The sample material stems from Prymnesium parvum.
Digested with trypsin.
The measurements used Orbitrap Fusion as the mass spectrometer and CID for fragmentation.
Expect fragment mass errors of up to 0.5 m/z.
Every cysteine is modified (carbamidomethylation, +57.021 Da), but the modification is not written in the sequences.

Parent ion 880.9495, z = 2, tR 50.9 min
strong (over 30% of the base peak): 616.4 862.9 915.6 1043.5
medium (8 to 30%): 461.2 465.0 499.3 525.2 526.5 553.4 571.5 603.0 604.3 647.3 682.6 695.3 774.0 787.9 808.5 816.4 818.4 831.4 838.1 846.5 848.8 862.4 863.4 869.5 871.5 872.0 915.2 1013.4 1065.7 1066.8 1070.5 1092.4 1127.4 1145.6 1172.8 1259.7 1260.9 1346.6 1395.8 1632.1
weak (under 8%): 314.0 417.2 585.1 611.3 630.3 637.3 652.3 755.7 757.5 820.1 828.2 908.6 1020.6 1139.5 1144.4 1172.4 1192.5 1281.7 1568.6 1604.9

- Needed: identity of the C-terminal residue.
  The residue is arginine (R).

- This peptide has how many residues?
  It has 16 residues.

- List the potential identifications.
  TLLSSSEKPSDAEIQR - very high

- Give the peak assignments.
  616.4 [y5], 630.3 [y11(2+)], 774.0 [y14(2+)], 818.4 [y7], 846.5 [b8], 872.0 [parent-H2O(2+)], 915.6 [y8], 1013.4 [b10-NH3], 1043.5 [y9], 1145.6 [b11], 1259.7 [y11], 1260.9 [y11 iso1], 1346.6 [y12]

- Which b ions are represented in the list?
  b8 and b11.

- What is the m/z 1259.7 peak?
  At m/z 1259.7 the ion is y11, which denotes the last 11 residues (SEKPSDAEIQR), charge 1+.

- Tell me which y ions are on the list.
  y5, y7, y8, y9, y11, y12 and y14.